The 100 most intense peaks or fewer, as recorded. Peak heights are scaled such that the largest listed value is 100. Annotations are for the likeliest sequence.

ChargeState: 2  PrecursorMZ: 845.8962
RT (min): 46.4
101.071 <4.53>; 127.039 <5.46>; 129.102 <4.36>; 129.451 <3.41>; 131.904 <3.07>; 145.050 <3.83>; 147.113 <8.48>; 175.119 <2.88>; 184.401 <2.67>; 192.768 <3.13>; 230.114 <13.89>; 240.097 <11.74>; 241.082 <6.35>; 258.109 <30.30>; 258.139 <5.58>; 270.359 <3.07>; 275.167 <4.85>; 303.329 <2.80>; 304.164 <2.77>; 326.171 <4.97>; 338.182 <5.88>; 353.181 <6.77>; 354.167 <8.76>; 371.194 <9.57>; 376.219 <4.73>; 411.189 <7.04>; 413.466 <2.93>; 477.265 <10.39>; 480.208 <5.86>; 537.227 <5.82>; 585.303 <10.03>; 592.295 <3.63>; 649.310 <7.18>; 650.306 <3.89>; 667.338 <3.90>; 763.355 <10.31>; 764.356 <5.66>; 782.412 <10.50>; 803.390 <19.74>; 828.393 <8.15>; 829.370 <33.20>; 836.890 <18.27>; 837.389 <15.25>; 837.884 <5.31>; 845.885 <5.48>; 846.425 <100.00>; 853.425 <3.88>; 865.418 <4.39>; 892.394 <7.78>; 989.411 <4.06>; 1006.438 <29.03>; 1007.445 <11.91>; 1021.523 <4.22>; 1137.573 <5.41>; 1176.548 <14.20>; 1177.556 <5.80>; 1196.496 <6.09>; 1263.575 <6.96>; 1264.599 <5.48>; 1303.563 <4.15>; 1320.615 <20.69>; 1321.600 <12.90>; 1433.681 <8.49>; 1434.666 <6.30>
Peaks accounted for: 147.11 is y1+ +K; 275.17 is y2+ +Q; 376.22 is y3+ +T; 477.27 is y4+ +T; 592.30 is y5+ +D; 649.31 is y6+ +G; 763.36 is y7+ +N; 892.39 is y8+ +E; 1006.44 is y9+ +N; 1176.55 is y11+ +GI; 1263.58 is y12+ +S; 1320.62 is y13+ +G; 1433.68 is y14+ +I; 258.11 is b2+ +QE; 371.19 is b3+ +I; 129.10 is y1-H2O+; 258.14 is y2-NH3+; 989.41 is y9-NH3+; 1303.56 is y13-NH3+; 240.10 is b2-H2O+; 241.08 is b2-NH3+; 353.18 is b3-H2O+; 354.17 is b3-NH3+; 411.19 is b4-NH3+; 667.34 is b7-H2O+; 1196.50 is b12-H2O+; 101.07 is a1+; 230.11 is a2+; 836.89 is p-H2O++; 764.36 is y7+ M+1; 837.39 is p-H2O++ M+1; 837.88 is p-H2O++ M+2; 1007.45 is y9+ M+1; 1177.56 is y11+ M+1
Best hit: QEIGSGINENGDTTQK
Confidence: 99%
Modified residues: none
Calculated monoisotopic mass: 1689.7806 Da
Cleavages seen: 13 of 15
Measured neutral mass: 1689.778 Da
Order not fixed by the main ion series: Q1-E2, G6-I7

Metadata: The proteins underwent trypsin digestion. Ion dissociation was performed by HCD.